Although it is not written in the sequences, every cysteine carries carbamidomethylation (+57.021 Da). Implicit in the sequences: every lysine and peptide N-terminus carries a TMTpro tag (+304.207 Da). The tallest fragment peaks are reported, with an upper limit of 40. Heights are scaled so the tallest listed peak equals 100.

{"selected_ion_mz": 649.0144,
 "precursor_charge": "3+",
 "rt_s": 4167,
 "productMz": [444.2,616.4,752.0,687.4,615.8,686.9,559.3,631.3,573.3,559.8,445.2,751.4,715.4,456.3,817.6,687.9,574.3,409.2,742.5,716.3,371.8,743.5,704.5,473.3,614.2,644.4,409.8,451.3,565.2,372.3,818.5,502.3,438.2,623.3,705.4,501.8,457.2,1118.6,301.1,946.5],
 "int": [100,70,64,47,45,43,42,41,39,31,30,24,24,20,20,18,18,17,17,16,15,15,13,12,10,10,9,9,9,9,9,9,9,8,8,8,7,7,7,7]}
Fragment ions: 444.2 is y4; 573.3 is y5; 644.4 is y6; 715.4 is y7; 565.2 is y11^2+; 704.5 is b4; 817.6 is b5; 473.3 is b6^2+; 501.8 is b7^2+; 559.3 is b8^2+; 615.8 is b9^2+; 686.9 is b11^2+; 751.4 is b12^2+; 742.5 is b12-H2O^2+; 445.2 is y4 iso1; 574.3 is y5 iso1; 818.5 is b5 iso1
Candidates, best first:
1) TANLLQGDLAAEPGDR | 0.90
PTMs: only the fixed ones; Error: -1.2 ppm; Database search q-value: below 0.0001; Organism: Streptomyces formicae; Measured neutral mass: 1944.021 Da; Residues the ladder does not order: T1-L4, P13-R16

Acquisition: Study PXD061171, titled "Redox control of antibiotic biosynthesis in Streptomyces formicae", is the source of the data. The origin of the sample is Streptomyces formicae. Conditions of this sample: material: whole-cell biomass; medium: SFM agar; time: 5 days growth. The protein sample was treated with trypsin for digestion. Mass spectrometer: Orbitrap Eclipse. Fragmentation method: CID. Expect fragment mass errors of up to 0.5 m/z.